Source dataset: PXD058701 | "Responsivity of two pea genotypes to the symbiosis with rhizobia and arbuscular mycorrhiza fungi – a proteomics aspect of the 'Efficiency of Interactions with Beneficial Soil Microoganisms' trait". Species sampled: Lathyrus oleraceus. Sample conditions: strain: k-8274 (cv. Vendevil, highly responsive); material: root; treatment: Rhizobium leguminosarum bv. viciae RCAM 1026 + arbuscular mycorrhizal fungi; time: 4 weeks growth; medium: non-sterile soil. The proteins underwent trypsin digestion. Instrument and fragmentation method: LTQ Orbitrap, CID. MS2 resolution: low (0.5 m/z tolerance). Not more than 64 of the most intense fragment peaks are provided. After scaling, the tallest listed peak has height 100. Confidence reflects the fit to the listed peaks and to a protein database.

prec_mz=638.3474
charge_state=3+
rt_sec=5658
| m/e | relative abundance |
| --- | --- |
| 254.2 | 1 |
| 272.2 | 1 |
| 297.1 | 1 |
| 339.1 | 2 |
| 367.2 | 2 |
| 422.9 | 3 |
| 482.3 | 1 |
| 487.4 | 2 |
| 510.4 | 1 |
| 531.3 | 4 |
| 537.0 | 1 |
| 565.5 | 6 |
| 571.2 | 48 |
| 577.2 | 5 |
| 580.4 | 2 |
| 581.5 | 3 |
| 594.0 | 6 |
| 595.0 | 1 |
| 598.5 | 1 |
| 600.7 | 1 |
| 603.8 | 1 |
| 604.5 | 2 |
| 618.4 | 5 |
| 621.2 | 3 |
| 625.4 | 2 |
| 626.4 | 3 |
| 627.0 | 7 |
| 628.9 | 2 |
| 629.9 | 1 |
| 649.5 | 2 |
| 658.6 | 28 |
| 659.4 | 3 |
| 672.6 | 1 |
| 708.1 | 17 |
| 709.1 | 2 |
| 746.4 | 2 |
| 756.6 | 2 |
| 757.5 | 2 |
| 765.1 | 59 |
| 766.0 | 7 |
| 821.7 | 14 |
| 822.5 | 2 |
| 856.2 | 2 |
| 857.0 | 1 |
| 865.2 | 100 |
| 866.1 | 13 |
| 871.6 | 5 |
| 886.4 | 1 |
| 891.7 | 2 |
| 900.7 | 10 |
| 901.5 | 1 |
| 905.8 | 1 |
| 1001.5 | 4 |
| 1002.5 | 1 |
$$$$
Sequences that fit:
  LASINVENVESNRQALR [confident]
PTMs: none | Chemical formula: C79H137N27O28 | Precursor mass error: +4.0 ppm | Backbone bonds with an ion: 8 of 16 | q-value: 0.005 | Source protein: Fructose-bisphosphate aldolase (KIW84_021950, A0A9D5BA42) | Position in protein: 83-99 | Species: Pisum sativum | Measured neutral mass: 1912.020 Da | Residues the ladder does not order: N8-E10, S11-R17
Identified fragments:
y15^2: 865.2
y13^2: 765.1
y15-18^3: 571.2
y11^2: 658.6
y12^2: 708.1
y14^2: 821.7
y16^2: 900.7
b12-18^2: 627.0
y10^2: 594.0
y15^3: 577.2
y7^2: 422.9
y5-17: 626.4
b6-17: 581.5
b4-18: 367.2